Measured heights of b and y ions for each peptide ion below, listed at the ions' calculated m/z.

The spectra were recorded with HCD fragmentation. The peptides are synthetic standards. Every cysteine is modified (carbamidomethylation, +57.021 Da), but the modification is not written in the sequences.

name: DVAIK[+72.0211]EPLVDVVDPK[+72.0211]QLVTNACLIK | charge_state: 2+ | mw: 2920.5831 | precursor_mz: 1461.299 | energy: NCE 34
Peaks
215.103[4133] b2
286.140[10000] b3
399.224[3416] b4
599.340[2241] b5
728.383[1677] b6

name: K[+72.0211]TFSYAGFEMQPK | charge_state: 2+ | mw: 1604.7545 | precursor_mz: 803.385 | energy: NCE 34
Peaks
147.113[2191] y1
244.166[10000] y2
302.171[7422] b2
372.224[2085] y3
449.239[3347] b3
503.265[3606] y4
536.271[1079] b4
552.256[327] b9++
632.307[2019] y5
770.372[296] b6
779.376[1294] y6
836.397[7007] y7
907.434[7173] y8
1070.498[4817] y9
1157.530[5640] y10
1304.598[5732] y11
1405.646[2644] y12

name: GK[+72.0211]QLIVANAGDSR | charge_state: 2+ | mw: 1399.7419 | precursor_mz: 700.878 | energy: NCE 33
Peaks
175.119[699] y1
258.145[7021] b2
262.151[4548] y2
377.178[151] y3
386.203[5044] b3
434.199[475] y4
499.287[2373] b4
505.237[672] y5
612.372[455] b5
619.279[1893] y6
690.317[5542] y7
711.440[164] b6
789.385[10000] y8
902.469[6357] y9
1015.553[4802] y10
1143.612[3289] y11

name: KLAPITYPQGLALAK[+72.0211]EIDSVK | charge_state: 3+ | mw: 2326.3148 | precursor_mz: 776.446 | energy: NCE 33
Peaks
147.113[2292] y1
242.186[212] b2
246.181[655] y2
313.223[1250] b3
333.213[2321] y3
445.745[859] y7++
448.240[3169] y4
481.264[817] y8++
506.795[430] b9++
523.360[741] b5
535.306[2290] b10++
537.806[634] y9++
561.324[2681] y5
573.324[277] y10++
591.848[1499] b11++
624.408[1351] b6
627.366[1178] b12++
690.367[4270] y6
770.933[980] y14++
787.471[5938] b7
852.464[239] y15++
884.524[347] b8
890.483[6152] y7
961.520[10000] y8
1012.583[933] b9
1043.575[1055] y19++
1069.604[5469] b10
1074.604[5830] y9
1145.641[5137] y10
1182.688[1232] b11
1253.725[2333] b12
1258.725[537] y11
1315.747[2006] y12
1366.809[571] b13
1437.846[538] b14
1540.858[450] y14

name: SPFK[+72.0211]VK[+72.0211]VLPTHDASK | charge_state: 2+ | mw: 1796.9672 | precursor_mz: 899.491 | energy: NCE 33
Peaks
147.113[831] y1
185.092[1888] b2
234.145[558] y2
305.182[871] y3
332.160[2262] b3
420.209[1370] y4
532.277[5820] b4
557.268[1742] y5
631.345[3181] b5
658.315[718] y6
733.914[452] y12++
755.368[10000] y7
831.461[2217] b6
868.452[5981] y8
930.529[1149] b7
967.521[3799] y9
1043.614[285] b8
1167.637[6807] y10
1266.705[5591] y11
1466.821[1796] y12
1493.800[203] b12
1564.837[208] b13
1613.890[891] y13

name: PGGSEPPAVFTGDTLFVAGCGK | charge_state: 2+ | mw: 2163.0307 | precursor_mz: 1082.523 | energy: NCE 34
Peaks
147.113[3472] y1
155.081[1617] b2
204.134[3555] y2
212.103[3687] b3
299.135[1975] b4
364.165[3870] y3
421.186[5923] y4
428.178[5122] b5
492.223[10000] y5
525.230[2197] b6
591.292[5347] y6
738.360[2783] y7
792.389[2163] b9
851.444[2061] y8
868.937[6230] y17++
1124.541[2466] y11
1225.588[2861] y12
1372.657[4148] y13

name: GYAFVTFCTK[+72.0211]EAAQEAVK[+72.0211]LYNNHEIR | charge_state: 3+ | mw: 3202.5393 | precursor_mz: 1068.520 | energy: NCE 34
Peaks
175.119[4617] y1
221.092[9888] b2
288.203[2362] y2
292.129[10000] b3
417.246[1302] y3
439.198[999] b4
554.305[1342] y4
668.347[827] y5
782.390[2083] y6
945.454[4604] y7
1058.538[4285] y8
1079.050[471] y17++
1247.577[933] b10
1258.654[5054] y9
1357.722[1556] y10
1428.759[3235] y11
1557.802[1797] y12
1685.861[1252] y13
1756.898[1295] y14
1827.935[1328] y15
1956.977[724] y16

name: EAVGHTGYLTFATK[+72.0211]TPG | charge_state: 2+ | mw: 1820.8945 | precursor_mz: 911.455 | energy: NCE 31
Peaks
173.092[10000] y2
201.087[366] b2
274.140[2260] y3
300.155[283] b3
357.177[316] b4
408.188[63] b8++
474.256[143] y4
494.236[891] b5
588.788[222] b11++
595.283[327] b6
646.341[124] y6
652.305[285] b7
674.830[108] b13++
733.370[39] y13++
774.888[197] b14++
793.409[62] y7
815.368[305] b8
825.412[206] b15++
928.452[1048] b9
1029.500[929] b10
1176.568[937] b11
1247.605[1035] b12
1348.653[1320] b13
1548.769[189] b14
1649.817[77] b15

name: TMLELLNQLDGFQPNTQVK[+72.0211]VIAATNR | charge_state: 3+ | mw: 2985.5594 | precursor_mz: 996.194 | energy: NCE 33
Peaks
175.119[8403] y1
233.095[4739] b2
346.180[1924] b3
390.210[3169] y3
461.247[5674] y4
475.222[2244] b4
532.284[9741] y5
588.306[2407] b5
645.368[10000] y6
744.436[9927] y7
944.552[9229] y8
1043.621[4229] y9
1171.679[4277] y10
1272.727[3442] y11
1386.770[2012] y12
1483.823[5811] y13

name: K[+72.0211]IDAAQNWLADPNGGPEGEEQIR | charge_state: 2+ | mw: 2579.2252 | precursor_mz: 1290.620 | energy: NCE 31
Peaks
175.119[2330] y1
288.203[886] y2
314.207[1854] b2
416.262[635] y3
429.234[2338] b3
500.271[1504] b4
545.304[512] y4
571.309[1438] b5
641.805[205] y12++
699.367[1005] b6
731.368[731] y6
813.410[911] b7
860.411[220] y7
957.464[1082] y8
999.489[1299] b8
1005.469[999] y18++
1014.485[481] y9
1040.988[302] y19++
1071.506[1560] y10
1112.573[1608] b9
1183.611[620] b10
1185.549[782] y11
1203.564[178] b22++
1282.602[10000] y12
1298.638[773] b11
1397.629[3872] y13
1468.666[5396] y14
1581.750[1041] y15
1849.871[126] b17
1881.873[537] y17

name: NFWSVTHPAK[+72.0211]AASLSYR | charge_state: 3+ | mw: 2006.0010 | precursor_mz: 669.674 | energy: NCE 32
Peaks
175.119[3093] y1
213.111[117] y3++
262.119[5098] b2
338.182[1172] y2
425.214[5122] y3
448.198[3257] b3
484.264[291] y8++
535.230[199] b4
538.298[915] y4
568.309[2634] y10++
620.809[222] b10++
625.330[2546] y5
636.838[1599] y11++
656.328[66] b11++
687.362[3154] y12++
696.367[2202] y6
736.896[848] y13++
767.405[1749] y7
780.412[8433] y14++
835.420[111] b15++
873.452[5527] y15++
946.986[172] y16++
967.521[775] y8
1038.558[838] y9
1135.611[10000] y10
1240.611[168] b10
1272.670[905] y11
1373.717[165] y12